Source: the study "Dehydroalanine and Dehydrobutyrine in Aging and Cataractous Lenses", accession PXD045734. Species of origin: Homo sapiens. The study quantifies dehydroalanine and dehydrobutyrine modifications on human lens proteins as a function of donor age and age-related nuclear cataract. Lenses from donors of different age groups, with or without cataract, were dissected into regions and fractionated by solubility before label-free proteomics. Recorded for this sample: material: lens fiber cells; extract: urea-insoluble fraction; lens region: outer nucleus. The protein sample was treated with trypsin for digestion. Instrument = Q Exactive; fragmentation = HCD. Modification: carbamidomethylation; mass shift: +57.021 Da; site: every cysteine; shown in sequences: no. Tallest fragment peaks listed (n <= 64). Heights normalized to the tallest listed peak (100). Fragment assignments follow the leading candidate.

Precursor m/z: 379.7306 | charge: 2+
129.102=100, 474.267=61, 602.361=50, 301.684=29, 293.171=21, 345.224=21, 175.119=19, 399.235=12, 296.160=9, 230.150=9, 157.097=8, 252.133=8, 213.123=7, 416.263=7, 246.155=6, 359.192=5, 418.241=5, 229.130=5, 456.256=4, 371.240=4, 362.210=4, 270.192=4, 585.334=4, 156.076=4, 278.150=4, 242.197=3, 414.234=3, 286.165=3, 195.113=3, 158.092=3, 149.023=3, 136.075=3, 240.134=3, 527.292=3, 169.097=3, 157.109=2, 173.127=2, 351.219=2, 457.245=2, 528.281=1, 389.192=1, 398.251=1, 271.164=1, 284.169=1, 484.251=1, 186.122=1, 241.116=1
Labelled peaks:
mz,ion
129.102,a2
474.267,y4
602.361,y5
301.684,y5 2+
293.171,y5-NH3 2+
345.224,y3
175.119,y1
157.097,b2
246.155,y2
229.130,y2-NH3
456.256,y4-H2O
585.334,y5-NH3
414.234,b4
158.092,y1-NH3
157.109,y1-H2O
351.219,y6 2+
457.245,y4-NH3
Best match: GVKEVAR
How sure: 0.99
Not ruled out: -
Modifications: none
Formula: C32H59N11O10
Calculated monoisotopic mass: 757.4446 Da
Precursor mass error: +2.6 ppm
Matched intensity: 75%
Cleavages seen: 6 of 6
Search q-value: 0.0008
Organism: Homo sapiens
Observed mass: 757.447 Da
Residues whose order the peaks leave open: none